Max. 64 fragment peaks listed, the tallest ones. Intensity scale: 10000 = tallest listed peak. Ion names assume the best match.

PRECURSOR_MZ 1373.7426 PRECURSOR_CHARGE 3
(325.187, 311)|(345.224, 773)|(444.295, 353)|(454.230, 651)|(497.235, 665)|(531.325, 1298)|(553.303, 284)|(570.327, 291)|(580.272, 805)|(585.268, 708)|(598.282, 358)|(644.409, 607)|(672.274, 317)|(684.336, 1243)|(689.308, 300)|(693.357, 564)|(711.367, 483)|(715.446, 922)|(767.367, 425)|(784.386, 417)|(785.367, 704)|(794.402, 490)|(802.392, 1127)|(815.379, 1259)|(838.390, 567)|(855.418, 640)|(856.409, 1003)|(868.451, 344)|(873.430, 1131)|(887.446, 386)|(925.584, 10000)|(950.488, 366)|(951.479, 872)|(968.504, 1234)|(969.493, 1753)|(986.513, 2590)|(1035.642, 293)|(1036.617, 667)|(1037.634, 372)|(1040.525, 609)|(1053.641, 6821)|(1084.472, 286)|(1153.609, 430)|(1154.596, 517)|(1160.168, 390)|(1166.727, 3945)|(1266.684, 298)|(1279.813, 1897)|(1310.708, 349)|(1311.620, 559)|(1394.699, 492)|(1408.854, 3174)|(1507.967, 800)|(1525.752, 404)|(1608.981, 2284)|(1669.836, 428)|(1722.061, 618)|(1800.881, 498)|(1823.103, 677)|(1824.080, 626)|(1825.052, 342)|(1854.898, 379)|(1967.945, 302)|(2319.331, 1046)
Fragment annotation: {"345.224": "y3", "444.295": "y4", "531.325": "y5", "644.409": "y6", "715.446": "y7", "925.584": "y9", "1053.641": "y10", "1166.727": "y11", "1279.813": "y12", "1408.854": "y13", "1608.981": "y15", "1722.061": "y16", "1823.103": "y17", "2319.331": "y22", "1160.168": "y22 2+", "689.308": "b7", "802.392": "b8", "873.430": "b9", "986.513": "b10", "1154.596": "b12", "1310.708": "b14", "1669.836": "b17", "1800.881": "b18", "1035.642": "y10-H2O", "1036.617": "y10-NH3", "784.386": "b8-H2O", "785.367": "b8-NH3", "855.418": "b9-H2O", "856.409": "b9-NH3", "968.504": "b10-H2O", "969.493": "b10-NH3", "325.187": "int. PAGV", "454.230": "int. PAGVE", "497.235": "int. PGDNL", "585.268": "int. PAGVEM", "598.282": "int. PGDNLT"}
Assignment: TTDVTGNIALPAGVEMVMPGDNLTITVELIQPIALSVGLR - 0.99
Monoisotopic mass: 4118.2007 Da
Intensity explained: 78%
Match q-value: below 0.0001

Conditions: Sample origin: Maribacter sp. MAR_2009_72. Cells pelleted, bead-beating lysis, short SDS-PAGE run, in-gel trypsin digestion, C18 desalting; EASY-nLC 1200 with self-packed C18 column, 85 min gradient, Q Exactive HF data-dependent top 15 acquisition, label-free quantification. Sample details: strain: MAR_2009_72 (DSM 29384); material: cells; medium: HaHa_100V with 0.3 g/L casamino acids; treatment: galactose; dose: 2 g/L; time: harvest at OD600 0.25. Proteins were digested with trypsin. MS2 spectra: HCD, acquired on Q Exactive HF.